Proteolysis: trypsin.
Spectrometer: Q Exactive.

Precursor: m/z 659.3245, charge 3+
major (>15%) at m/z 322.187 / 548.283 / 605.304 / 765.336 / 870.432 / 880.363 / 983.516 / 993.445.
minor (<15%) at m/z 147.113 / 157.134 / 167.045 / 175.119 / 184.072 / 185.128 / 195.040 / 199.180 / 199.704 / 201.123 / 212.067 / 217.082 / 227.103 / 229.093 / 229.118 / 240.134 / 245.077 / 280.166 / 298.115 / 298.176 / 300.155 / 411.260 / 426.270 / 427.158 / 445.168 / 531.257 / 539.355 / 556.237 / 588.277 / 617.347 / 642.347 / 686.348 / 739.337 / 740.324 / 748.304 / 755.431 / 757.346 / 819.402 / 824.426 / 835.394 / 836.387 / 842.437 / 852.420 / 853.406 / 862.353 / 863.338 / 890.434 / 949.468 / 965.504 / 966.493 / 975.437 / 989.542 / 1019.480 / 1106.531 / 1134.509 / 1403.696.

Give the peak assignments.
175.119 y1 +R
322.187 y2 +F
548.283 y4 +PE
605.304 y5 +G
765.336 y6 +C[Carbamidomethyl]
880.363 y7 +D
993.445 y8 +I
1106.531 y9 +L
1403.696 y12 +PSI
229.093 b2 +NN
445.168 b4 +SE
757.346 b7 +KPS
870.432 b8 +I
983.516 b9 +L
531.257 y4-NH3
588.277 y5-NH3
748.304 y6-NH3
862.353 y7-H2O
863.338 y7-NH3
975.437 y8-H2O
212.067 b2-NH3
298.115 b3-H2O
427.158 b4-H2O
556.237 b5-NH3
739.337 b7-H2O
740.324 b7-NH3
852.420 b8-H2O
853.406 b8-NH3
965.504 b9-H2O
966.493 b9-NH3
842.437 a8
201.123 int(SI)
217.082 int(SE)
227.103 int(PE)
229.118 int(ID)
280.166 int(PSI-H2O)
298.176 int(PSI)
411.260 int(PSIL)
426.270 int(KPSI)

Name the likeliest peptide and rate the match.
1. NNSEKPSILIDC[Carbamidomethyl]GPEFR (prob. 0.99)
Probable second peptide in the scan: ALDEASDNWGIK, 2+, precursor 659.82. Ions: y1 147.113, b2 185.128, b3 300.155, y7 819.402, y8 890.434, y9 1019.480, y10 1134.509